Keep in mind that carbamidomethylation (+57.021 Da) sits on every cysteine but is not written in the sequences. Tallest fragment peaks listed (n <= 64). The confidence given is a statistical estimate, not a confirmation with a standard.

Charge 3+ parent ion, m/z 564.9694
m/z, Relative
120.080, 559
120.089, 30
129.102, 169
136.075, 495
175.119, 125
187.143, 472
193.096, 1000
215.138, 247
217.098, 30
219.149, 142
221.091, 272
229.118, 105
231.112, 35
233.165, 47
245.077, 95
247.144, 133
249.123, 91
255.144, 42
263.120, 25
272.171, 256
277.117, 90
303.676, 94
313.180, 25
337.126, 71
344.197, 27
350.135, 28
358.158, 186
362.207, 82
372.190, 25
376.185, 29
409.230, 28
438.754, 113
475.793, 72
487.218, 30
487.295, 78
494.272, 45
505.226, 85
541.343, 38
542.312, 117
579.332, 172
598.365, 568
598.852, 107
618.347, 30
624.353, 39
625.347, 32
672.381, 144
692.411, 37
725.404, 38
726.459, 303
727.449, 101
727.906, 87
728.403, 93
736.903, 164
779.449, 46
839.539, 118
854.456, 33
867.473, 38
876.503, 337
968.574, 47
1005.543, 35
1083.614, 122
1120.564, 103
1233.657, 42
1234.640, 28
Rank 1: GYEFLDEIKGGVIPR (0.99)
Bonds covered: 11 of 14
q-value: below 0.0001
Precursor neutral mass: 1691.886 Da
Residues whose order the peaks leave open: G1-Y2, G11-I13
What each peak is: 120.080 -> Imm-F; 136.075 -> Imm-Y; 175.119 -> y1+; 193.096 -> a2+; 221.091 -> b2+; 229.118 -> internal LD; 245.077 -> internal DE; 249.123 -> internal EF-CO; 255.144 -> y2-NH3+; 272.171 -> y2+; 277.117 -> internal EF; 350.135 -> b3+; 358.158 -> internal LDE; 376.185 -> internal FLD; 475.793 -> y9-H2O++; 505.226 -> internal EFLD; 541.343 -> y5+; 542.312 -> y10++; 598.365 -> y6+; 598.852 -> y11++; 672.381 -> y12++; 726.459 -> y7+; 727.906 -> y13-H2O++; 728.403 -> y13-NH3++; 736.903 -> y13++; 839.539 -> y8+; 968.574 -> y9+; 1083.614 -> y10+

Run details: In terms of species, the sample is from Burkholderia sp. H5.7(2011). Two Burkholderia strains isolated from uranium-contaminated soil were grown in microcosms with or without uranyl nitrate to study how they cope with uranium stress. Cell proteomes from treated and untreated cultures at day 1, the time of maximum uranium depletion, were compared by label-free shotgun proteomics alongside genome sequencing. The sample: strain: SRS-46; genome: SAMN08567954; material: cells; treatment: untreated (no uranium); dose: 0 µM uranium; time: 1 day; medium: 4 M medium with 0.04% yeast extract. The protein sample was treated with trypsin for digestion. What were the spectra measured on? Q Exactive.